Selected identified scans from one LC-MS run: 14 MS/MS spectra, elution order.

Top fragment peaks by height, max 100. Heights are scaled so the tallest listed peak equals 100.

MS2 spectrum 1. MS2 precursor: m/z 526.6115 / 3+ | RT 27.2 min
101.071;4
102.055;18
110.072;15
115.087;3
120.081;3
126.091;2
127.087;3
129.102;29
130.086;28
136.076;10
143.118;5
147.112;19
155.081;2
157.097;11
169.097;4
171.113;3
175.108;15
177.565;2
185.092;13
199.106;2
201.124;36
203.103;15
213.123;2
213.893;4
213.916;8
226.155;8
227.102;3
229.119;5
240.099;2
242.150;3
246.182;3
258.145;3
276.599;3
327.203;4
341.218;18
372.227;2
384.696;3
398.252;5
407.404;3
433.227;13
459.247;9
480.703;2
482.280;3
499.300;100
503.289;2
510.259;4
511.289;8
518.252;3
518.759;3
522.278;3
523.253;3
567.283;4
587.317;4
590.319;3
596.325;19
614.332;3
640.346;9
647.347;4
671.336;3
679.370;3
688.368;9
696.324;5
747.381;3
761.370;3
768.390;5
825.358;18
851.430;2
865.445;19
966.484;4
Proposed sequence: TTPSPKTPPGSGEPPK
Probability correct: 99%
Monoisotopic mass: 1576.8097 Da
Protein's organism: Mus musculus
Matched peaks:
ion	m/z
y1-H2O+	129.102
y1-NH3+	130.086
y9+	865.445
y12++	596.325
y1+	147.112
immonium E	102.055
y3+	341.218
b2+	203.103
a2+	175.108
y9++	433.227
b2-H2O+	185.092
y14+++	459.247
y14++	688.368
int PSPKT	511.289
y2-H2O+	226.155
y8+	768.390
y12-H2O++	587.317
int PKT	327.203
y10+	966.484
y5-NH3+	510.259
y8++	384.696
y7+	671.336
y3++	171.113
y14-H2O++	679.370

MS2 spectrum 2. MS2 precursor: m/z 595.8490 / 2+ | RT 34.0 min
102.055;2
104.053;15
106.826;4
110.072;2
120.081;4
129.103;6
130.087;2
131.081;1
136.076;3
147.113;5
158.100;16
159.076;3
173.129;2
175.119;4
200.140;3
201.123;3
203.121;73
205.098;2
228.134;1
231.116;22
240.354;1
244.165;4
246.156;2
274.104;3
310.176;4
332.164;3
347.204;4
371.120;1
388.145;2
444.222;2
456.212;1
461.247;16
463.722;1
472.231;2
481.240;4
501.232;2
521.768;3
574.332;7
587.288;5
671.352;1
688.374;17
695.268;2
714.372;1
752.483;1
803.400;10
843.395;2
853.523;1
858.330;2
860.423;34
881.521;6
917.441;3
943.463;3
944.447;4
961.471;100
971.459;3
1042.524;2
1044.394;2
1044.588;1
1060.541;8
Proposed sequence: LIRQQIEYK
Probability correct: 90%
Monoisotopic mass: 1189.6819 Da
Matched peaks:
ion	m/z
b7+	881.521
y1-H2O+	129.103
y1+	147.113
y2+	310.176
immonium Y	136.076
y1-NH3+	130.087
immonium E	102.055
b8+	1044.588
a7+	853.523
b6+	752.483
Probable co-eluting peptide: MVTGDNINTAR, 2+, precursor 596.29. Ions: y1+ 175.119, b2+ 231.116, y2+ 246.156, b3+ 332.164, y3+ 347.204, y4+ 461.247, y5+ 574.332, y6+ 688.374, y7+ 803.400, y8+ 860.423, y9+ 961.471, y10+ 1060.541

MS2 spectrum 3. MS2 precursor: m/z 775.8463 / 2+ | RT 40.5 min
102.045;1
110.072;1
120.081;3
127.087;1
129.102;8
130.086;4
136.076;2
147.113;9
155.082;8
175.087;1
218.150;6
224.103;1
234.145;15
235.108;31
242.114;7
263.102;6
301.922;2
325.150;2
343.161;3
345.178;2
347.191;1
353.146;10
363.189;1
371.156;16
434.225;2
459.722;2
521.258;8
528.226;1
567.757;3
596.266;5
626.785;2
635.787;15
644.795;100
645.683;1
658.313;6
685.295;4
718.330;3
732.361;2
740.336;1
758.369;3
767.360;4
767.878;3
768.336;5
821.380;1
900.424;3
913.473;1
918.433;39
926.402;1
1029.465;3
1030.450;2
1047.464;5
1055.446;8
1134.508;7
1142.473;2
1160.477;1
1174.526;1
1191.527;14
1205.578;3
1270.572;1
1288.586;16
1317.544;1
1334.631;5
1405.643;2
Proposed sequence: DFPGSEPYHSAESK
Probability correct: 99%
Monoisotopic mass: 1549.6685 Da
Protein's organism: Mus musculus
Matched peaks:
ion	m/z
y12++	644.795
y8+	918.433
a2+	235.108
int PGSE	371.156
y12+	1288.586
y2+	234.145
y12-H2O++	635.787
y11+	1191.527
y1+	147.113
int PG	155.082
y5+	521.258
y1-H2O+	129.102
y10+	1134.508
int PGS	242.114
y6+	658.313
b2+	263.102
y9+	1047.464
y11++	596.266
int PYHSAE	685.295
y1-NH3+	130.086
y13++	718.330
y8-H2O+	900.424
immonium F	120.081
y10++	567.757
y9-H2O+	1029.465
y4+	434.225
y9-NH3+	1030.450
y8++	459.722
y3-H2O+	345.178
immonium Y	136.076
y12-H2O+	1270.572
b12+	1317.544
int PGS-H2O	224.103
int PG-CO	127.087
y3+	363.189
immonium H	110.072
y7+	821.380

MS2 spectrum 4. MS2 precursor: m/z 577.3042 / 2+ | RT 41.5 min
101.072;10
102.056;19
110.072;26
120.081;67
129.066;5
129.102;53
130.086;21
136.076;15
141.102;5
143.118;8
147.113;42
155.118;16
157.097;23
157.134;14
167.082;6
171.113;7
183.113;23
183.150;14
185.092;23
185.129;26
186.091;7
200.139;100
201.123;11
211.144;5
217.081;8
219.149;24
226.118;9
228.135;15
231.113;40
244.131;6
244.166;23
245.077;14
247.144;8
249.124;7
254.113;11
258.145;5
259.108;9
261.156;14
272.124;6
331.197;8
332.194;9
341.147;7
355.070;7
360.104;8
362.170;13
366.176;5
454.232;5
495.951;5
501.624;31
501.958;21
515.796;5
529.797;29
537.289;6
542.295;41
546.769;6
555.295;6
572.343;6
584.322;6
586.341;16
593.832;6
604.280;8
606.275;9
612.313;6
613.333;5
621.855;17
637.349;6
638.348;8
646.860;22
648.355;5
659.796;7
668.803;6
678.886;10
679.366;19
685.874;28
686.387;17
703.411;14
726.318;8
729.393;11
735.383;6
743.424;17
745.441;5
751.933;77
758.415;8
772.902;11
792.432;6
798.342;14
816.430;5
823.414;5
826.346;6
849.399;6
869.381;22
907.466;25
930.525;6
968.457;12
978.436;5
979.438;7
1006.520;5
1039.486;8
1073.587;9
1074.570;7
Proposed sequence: FVDLHPGGPSK
Probability correct: 99%
Monoisotopic mass: 1152.5928 Da
Protein's organism: Mus musculus
Matched peaks:
ion	m/z
immonium F	120.081
y1-H2O+	129.102
y1+	147.113
y6+	542.295
immonium H	110.072
y9+	907.466
a2+	219.149
y1-NH3+	130.086
b3+	362.170
y3+	331.197
b2+	247.144
a5+	584.322
y8+	792.432
b5+	612.313
int DLH	366.176
y9++	454.232
b8+	823.414
y10+	1006.520

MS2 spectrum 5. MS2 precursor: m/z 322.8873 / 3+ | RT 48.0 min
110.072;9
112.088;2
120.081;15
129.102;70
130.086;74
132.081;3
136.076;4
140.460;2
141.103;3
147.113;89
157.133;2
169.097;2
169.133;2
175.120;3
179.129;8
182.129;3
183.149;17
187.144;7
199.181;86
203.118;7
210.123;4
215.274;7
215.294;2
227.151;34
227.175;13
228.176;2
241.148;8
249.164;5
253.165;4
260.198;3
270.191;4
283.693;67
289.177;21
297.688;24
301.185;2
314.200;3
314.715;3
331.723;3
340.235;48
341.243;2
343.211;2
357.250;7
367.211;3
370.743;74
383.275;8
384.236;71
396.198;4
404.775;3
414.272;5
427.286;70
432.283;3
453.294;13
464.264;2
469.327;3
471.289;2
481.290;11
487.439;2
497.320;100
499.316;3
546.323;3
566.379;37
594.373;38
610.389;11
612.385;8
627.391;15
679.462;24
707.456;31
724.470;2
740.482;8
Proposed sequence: IIIRNPIK
Probability correct: 99%
Monoisotopic mass: 965.6386 Da
Protein's organism: Mus musculus
Matched peaks:
ion	m/z
int IIRN	497.320
y1+	147.113
a2+	199.181
y6++	370.743
y1-NH3+	130.086
int IRN	384.236
y1-H2O+	129.102
y7++	427.286
b6+	707.456
a6+	679.462
y5+	627.391
b2+	227.175
int IRNP	481.290
y6+	740.482
int IIR	383.275
y3++	179.129
y3+	357.250
y2+	260.198
y5++	314.200
y4+	471.289
immonium R-NH3	112.088

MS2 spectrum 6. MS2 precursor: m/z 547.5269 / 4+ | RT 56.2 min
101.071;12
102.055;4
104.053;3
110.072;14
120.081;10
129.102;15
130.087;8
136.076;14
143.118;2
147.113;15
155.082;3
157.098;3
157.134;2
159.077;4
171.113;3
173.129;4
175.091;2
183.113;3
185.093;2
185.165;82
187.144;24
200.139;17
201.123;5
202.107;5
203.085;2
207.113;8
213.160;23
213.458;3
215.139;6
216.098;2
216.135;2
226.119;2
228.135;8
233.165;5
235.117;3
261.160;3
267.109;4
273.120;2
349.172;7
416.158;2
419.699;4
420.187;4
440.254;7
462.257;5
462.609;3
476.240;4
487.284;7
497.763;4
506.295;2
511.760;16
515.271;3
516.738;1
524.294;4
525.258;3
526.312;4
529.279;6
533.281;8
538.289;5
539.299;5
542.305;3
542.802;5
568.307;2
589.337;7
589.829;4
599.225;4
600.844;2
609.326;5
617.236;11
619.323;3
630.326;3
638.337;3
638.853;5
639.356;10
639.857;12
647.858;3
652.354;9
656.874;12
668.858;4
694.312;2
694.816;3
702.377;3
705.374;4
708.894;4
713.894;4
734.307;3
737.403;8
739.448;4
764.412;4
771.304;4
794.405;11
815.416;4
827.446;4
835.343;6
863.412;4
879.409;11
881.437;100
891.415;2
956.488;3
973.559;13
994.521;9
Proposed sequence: SPQCSNPGLCVQPHHIGVSVK
Probability correct: 99%
Monoisotopic mass: 2186.0725 Da
Protein's organism: Mus musculus
Matched peaks:
ion	m/z
y1+	147.113
y1-H2O+	129.102
immonium H	110.072
y9+	973.559
immonium Q	101.071
b6+	617.236
y12++	652.354
y1-NH3+	130.087
y14++	737.403
y9++	487.284
y10-NH3++	542.802
y15+++	524.294
y13++	708.894
b8+	771.304
b6-H2O+	599.225
y7+	739.448
y10-H2O++	542.305
a2+	157.098
y11++	600.844
b2+	185.093
b4+	416.158

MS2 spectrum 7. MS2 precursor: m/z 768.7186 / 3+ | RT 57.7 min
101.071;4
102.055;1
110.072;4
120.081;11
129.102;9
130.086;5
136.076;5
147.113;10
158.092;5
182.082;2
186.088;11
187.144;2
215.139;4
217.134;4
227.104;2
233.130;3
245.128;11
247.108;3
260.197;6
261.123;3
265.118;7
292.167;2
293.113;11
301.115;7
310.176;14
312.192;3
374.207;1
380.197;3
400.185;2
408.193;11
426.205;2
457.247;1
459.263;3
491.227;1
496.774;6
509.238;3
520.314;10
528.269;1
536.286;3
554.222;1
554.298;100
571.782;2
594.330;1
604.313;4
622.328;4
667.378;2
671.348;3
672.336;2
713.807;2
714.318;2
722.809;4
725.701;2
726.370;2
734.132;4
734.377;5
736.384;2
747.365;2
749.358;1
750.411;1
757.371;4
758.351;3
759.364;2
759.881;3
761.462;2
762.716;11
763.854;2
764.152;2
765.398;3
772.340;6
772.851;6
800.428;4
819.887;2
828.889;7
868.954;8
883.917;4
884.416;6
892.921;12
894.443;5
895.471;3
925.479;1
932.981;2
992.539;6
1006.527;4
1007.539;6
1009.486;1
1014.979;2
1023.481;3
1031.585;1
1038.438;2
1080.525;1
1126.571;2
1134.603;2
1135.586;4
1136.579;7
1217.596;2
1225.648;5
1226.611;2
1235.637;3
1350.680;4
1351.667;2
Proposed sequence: EYFQHARTHCGNVLQPYLK
Probability correct: 99%
Monoisotopic mass: 2303.1270 Da
Protein's organism: Mus musculus
Matched peaks:
ion	m/z
b15++	892.921
b2+	293.113
prec-H2O+++	762.716
immonium F	120.081
y1+	147.113
y4+	520.314
y1-H2O+	129.102
y15++	868.954
b14++	828.889
a2+	265.118
y2+	260.197
b13++	772.340
b15-NH3++	884.416
immonium Y	136.076
y1-NH3+	130.086
y17++	1006.527
y14++	800.428
immonium H	110.072
immonium Q	101.071
y16+++	622.328
b12++	722.809
b15-H2O++	883.917
y17+++	671.348
y10+	1134.603
y16++	932.981
b12-H2O++	713.807
y18+++	725.701
b14-H2O++	819.887
y6+	761.462
a1+	102.055
y9+	1031.585
int PYL	374.207

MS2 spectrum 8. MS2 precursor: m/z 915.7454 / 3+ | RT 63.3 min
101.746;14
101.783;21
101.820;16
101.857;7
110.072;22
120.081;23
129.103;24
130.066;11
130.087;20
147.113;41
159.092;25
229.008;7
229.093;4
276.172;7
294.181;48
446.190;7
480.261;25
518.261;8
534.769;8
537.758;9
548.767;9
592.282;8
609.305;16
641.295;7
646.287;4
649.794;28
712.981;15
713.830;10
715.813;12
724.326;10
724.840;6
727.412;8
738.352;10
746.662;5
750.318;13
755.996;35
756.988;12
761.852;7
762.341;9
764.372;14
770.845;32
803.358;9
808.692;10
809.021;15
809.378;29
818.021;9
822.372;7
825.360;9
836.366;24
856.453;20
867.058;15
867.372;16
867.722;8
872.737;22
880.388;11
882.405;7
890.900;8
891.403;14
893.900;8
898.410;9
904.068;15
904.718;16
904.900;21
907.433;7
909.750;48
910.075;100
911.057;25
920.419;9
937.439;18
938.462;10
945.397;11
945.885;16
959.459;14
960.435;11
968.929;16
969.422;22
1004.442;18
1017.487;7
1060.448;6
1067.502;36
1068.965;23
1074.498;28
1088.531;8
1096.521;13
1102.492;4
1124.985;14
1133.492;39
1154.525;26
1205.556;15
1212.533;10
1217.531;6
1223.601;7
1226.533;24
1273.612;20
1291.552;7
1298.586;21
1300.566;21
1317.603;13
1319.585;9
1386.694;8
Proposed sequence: EIRSQLECHSDQNMHQAEEWFK
Probability correct: 99%
Monoisotopic mass: 2744.2071 Da
Protein's organism: Mus musculus
Matched peaks:
ion	m/z
prec-NH3+++	910.075
prec-H2O+++	909.750
y2+	294.181
y1+	147.113
b19++	1133.492
b13++	770.845
y6+	809.378
y8+	1074.498
b11++	649.794
y3+	480.261
immonium W	159.092
y1-H2O+	129.103
b14++	836.366
b20++	1226.533
b18++	1068.965
immonium F	120.081
immonium H	110.072
y21+++	872.737
b16++ 13C	969.422
b11+	1298.586
b15++	904.900
b7+	856.453
y1-NH3+	130.087
b17++	1004.442
y7+	937.439
y4+	609.305
b16++	968.929
y9+	1205.556
b19-NH3++	1124.985
b8+	959.459
b9+	1096.521
y11-NH3++	715.813
y15++	945.397
y5+	738.352
y11++	724.326
b12++	713.830
y13++	825.360
y10+	1319.585
y7-NH3+	920.419
y8++	537.758
b13-NH3++	762.341
b9++	548.767
b6+	727.412
y14++	893.900
b10++	592.282
b21-NH3++	1291.552
b13-H2O++	761.852
y2-H2O+	276.172
b20-H2O++	1217.531
b18-NH3++	1060.448

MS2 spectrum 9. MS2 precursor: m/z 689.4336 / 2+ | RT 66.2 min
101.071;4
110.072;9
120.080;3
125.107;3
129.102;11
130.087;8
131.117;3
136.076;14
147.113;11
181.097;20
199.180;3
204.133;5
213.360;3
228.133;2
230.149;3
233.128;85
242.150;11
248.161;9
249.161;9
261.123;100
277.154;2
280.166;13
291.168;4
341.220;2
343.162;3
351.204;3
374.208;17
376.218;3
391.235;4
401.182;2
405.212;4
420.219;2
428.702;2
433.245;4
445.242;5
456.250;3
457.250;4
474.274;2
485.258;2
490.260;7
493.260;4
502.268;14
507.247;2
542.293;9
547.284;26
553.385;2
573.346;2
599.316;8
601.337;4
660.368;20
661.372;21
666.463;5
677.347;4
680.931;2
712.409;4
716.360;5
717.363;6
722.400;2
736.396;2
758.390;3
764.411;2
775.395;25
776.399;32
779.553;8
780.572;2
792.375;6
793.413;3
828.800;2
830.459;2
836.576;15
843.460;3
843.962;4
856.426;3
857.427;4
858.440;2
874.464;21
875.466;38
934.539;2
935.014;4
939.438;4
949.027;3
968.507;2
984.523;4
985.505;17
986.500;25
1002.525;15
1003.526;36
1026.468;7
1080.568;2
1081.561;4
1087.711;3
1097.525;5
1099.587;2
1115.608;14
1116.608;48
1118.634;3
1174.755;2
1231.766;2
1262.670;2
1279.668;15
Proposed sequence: LLRAVILGPPGSGK
Probability correct: 90%
Monoisotopic mass: 1376.8504 Da
Protein's organism: Mus musculus
Matched peaks:
ion	m/z
b8+	836.576
y1-H2O+	129.102
y1+	147.113
y6+	542.293
y7+	599.316
b7+	779.553
y1-NH3+	130.087
y2+	204.133
y5+	445.242
b6+	666.463
y8+	712.409
y3+	291.168
a2+	199.180
b11+	1087.711
b13+	1231.766
prec-NH3++	680.931
b5+	553.385

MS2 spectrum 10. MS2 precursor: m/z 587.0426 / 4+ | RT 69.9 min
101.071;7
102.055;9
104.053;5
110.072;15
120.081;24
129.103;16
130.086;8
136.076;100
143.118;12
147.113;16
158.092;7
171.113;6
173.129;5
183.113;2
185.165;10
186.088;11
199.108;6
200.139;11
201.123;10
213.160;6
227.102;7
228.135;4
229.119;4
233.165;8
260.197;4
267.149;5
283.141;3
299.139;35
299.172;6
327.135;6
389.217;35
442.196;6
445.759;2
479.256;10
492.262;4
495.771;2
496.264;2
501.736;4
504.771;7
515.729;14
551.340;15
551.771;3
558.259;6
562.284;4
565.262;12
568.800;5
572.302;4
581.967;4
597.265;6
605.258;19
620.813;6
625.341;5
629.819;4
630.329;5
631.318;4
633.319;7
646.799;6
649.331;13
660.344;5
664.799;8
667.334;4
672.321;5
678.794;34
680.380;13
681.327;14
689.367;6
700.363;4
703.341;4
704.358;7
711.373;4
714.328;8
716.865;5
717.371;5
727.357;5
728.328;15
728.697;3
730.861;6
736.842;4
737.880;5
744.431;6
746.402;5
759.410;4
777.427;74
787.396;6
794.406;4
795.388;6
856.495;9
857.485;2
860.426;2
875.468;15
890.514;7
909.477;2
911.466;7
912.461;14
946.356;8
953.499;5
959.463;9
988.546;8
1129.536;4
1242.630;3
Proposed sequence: YYNSDMHRAAFVLPEFTRK
Probability correct: 99%
Monoisotopic mass: 2344.1423 Da
Protein's organism: Mus musculus
Matched peaks:
ion	m/z
immonium Y	136.076
y6+	777.427
y6++	389.217
a2+	299.139
b11++	678.794
immonium F	120.081
b10++	605.258
y1-H2O+	129.103
y1+	147.113
immonium H	110.072
b12++	728.328
y5+	680.380
int VL-CO	185.165
immonium E	102.055
y1-NH3+	130.086
y7+	890.514
int PE	227.102
int PE-CO	199.108
int VL	213.160
b2+	327.135
immonium M	104.053
y6-H2O+	759.410
int PEFTR	631.318
y7++	445.759
y15++	909.477

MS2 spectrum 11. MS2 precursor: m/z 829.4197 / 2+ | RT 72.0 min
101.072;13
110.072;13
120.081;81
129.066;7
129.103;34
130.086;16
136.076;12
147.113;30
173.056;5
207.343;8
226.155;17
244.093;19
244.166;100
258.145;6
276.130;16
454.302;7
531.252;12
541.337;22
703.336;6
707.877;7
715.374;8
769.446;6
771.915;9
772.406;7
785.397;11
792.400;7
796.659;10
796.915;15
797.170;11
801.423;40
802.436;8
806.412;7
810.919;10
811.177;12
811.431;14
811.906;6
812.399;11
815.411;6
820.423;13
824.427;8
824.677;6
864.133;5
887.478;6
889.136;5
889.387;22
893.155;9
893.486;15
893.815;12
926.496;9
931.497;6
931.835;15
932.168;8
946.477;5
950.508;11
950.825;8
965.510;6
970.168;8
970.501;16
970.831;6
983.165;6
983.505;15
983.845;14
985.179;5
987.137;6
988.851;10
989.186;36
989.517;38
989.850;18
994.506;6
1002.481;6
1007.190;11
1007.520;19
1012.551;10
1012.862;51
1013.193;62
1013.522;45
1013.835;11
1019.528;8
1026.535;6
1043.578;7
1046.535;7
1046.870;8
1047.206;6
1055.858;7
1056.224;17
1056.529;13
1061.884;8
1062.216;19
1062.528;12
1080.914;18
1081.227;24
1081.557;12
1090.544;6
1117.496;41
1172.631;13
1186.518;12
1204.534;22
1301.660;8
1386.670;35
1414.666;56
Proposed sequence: YRSFYGDLDSPLPK
Probability correct: 90%
Monoisotopic mass: 1656.8148 Da
Protein's organism: Mus musculus
Matched peaks:
ion	m/z
y2+	244.166
immonium F	120.081
b12+	1414.666
b9+	1117.496
a12+	1386.670
y1-H2O+	129.103
y1+	147.113
y5+	541.337
b10+	1204.534
b7+	889.387
y2-H2O+	226.155
y1-NH3+	130.086
immonium Y	136.076
b10-H2O+	1186.518
y4+	454.302
y7+	769.446

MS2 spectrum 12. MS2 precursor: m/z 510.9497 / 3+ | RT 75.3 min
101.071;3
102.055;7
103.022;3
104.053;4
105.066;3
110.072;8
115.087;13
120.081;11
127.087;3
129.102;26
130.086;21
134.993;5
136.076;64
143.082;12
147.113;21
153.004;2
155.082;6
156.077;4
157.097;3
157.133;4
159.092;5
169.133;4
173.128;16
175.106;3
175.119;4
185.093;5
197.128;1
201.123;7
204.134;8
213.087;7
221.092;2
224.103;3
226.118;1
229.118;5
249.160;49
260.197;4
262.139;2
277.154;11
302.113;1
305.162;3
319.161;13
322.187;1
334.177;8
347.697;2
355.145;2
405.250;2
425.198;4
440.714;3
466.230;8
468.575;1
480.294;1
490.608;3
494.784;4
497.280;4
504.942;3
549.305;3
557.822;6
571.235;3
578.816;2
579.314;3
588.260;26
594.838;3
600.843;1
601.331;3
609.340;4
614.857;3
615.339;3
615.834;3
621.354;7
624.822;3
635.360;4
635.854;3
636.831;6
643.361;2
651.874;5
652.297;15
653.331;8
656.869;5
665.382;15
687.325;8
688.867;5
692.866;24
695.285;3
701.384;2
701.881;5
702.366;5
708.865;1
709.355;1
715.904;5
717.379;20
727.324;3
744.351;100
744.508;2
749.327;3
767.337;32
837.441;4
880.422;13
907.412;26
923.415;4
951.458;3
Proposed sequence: (-17.03)-QRVIELDRYLDK
Probability correct: 98%
Monoisotopic mass: 1529.8202 Da
Protein's organism: Mus musculus
Matched peaks:
ion	m/z
immonium Y	136.076
y1-H2O+	129.102
b11++	692.866
y1+	147.113
y1-NH3+	130.086
immonium E	102.055
y11-NH3++	701.881
b10++	635.360
b5+	609.340
b8++	497.280
b7+	837.441
prec-H2O+++	504.942
b9++ 13C	579.314
immonium Q	101.071
y2+	262.139
y11-H2O++	701.384
b9++	578.816
y5++	347.697
b4+	480.294
Probable co-eluting peptide: LYGVYCFR, 2+, precursor 510.75. Ions: y1+ 175.119, b2+ 277.154, y2+ 322.187, b3+ 334.177, y3+ 425.198, y4+ 588.260, y5+ 687.325, y6+ 744.351, y7+ 907.412

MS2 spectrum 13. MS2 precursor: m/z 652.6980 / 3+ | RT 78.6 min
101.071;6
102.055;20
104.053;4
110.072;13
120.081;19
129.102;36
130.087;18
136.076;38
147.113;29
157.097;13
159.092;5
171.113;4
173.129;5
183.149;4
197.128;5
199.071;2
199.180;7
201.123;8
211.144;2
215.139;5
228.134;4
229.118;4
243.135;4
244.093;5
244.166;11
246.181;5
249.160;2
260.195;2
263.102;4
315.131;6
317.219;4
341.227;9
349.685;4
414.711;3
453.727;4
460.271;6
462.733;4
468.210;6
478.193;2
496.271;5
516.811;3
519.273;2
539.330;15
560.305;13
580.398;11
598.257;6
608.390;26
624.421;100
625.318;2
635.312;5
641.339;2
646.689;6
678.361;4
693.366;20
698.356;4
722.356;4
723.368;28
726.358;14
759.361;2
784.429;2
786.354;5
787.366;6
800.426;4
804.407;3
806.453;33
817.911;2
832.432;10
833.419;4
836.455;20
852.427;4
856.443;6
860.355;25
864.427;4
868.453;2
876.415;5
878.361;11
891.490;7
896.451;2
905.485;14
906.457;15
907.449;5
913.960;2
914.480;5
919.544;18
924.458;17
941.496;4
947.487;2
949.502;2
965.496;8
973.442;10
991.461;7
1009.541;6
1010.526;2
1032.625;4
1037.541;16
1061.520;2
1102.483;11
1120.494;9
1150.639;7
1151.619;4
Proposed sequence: YSVRGYPTLLLFRGGEK
Probability correct: 90%
Monoisotopic mass: 1955.0629 Da
Protein's organism: Mus musculus
Matched peaks:
ion	m/z
immonium Y	136.076
y1-H2O+	129.102
y7+	806.453
y1+	147.113
y6+	693.366
immonium E	102.055
immonium F	120.081
y8+	919.544
y1-NH3+	130.087
b8+	924.458
b9+	1037.541
b16++	905.485
b6+	726.358
prec-H2O+++	646.689
y8++	460.271
a9+	1009.541
int GGE	244.093
y9+	1032.625
b8-H2O++	453.727
b8++	462.733
y9++	516.811
b9++	519.273

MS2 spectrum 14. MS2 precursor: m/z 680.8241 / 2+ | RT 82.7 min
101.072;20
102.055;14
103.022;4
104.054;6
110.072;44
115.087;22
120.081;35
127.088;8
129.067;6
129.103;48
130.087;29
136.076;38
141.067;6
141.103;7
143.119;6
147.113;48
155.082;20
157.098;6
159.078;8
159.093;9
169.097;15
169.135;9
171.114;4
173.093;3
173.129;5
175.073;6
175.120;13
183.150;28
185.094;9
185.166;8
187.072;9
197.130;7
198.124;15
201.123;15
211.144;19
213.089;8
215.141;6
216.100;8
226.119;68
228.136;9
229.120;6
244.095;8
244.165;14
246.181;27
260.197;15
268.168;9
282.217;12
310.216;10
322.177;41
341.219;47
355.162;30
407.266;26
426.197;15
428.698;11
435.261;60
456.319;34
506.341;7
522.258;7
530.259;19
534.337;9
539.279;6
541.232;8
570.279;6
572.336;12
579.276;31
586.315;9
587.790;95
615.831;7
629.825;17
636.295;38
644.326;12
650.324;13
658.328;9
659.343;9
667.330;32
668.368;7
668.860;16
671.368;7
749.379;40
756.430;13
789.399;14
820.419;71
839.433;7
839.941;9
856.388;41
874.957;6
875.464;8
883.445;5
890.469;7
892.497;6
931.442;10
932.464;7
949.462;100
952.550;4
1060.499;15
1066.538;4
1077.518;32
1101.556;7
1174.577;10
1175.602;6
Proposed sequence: ADPQEAINCLMR
Probability correct: 99%
Monoisotopic mass: 1359.6275 Da
Protein's organism: Mus musculus
Matched peaks:
ion	m/z
y8+	949.462
y10++	587.790
y7+	820.419
y6+	749.379
y5+	636.295
y9+	1077.518
y10-NH3++	579.276
int PQE	355.162
immonium Q	101.072
y9-H2O++	530.259
int PQEA	426.197
y9-NH3+	1060.499
immonium E	102.055
y1+	175.120
y10+	1174.577
y8-H2O+	931.442
b2+	187.072
a2+	159.078
b5+	541.232
y4+	522.258
immonium M	104.054

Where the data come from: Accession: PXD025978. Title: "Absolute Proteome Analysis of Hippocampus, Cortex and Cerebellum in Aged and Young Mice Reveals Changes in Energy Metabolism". Sample from Mus musculus. Proteins were digested with trypsin. MS2 spectra: HCD, acquired on Q Exactive HF.